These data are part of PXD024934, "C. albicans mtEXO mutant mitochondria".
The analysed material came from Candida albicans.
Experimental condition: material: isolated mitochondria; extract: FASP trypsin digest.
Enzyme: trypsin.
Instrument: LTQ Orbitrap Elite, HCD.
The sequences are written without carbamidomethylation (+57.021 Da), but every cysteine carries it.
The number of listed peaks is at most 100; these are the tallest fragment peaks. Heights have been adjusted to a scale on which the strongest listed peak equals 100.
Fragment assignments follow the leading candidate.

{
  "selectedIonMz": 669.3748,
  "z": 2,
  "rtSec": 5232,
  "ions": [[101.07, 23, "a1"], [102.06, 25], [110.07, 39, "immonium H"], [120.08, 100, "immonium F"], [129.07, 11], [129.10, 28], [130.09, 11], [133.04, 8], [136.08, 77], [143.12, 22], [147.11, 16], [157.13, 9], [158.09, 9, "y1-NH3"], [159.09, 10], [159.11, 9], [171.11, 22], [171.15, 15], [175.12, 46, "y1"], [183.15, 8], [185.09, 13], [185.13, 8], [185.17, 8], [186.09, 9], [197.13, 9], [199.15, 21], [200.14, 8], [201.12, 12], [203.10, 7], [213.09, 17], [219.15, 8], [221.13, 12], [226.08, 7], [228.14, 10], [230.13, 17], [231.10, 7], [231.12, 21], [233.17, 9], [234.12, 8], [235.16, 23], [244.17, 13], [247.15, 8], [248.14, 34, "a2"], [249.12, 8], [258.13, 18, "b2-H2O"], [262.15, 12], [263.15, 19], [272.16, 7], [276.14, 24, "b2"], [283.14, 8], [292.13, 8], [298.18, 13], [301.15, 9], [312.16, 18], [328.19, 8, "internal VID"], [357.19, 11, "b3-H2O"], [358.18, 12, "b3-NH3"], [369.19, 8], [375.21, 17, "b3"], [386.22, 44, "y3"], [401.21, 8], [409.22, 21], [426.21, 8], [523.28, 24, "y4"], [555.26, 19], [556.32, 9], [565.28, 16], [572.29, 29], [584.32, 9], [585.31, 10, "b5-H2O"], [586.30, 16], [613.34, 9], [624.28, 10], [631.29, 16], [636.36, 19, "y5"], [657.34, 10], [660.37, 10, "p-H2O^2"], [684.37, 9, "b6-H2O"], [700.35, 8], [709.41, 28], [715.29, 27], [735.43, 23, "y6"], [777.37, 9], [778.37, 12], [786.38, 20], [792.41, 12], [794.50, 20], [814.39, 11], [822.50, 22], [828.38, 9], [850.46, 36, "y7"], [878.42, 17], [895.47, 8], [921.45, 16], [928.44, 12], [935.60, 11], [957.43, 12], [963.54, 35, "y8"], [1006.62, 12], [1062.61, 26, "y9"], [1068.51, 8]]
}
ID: QFVIDVLHPNR
Confidence: confident, 99%
Mods: none
Elemental formula: C61H96N18O16
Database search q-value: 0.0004
Organism: Candida albicans
Stretches of unproven order: Q1-F2, P9-N10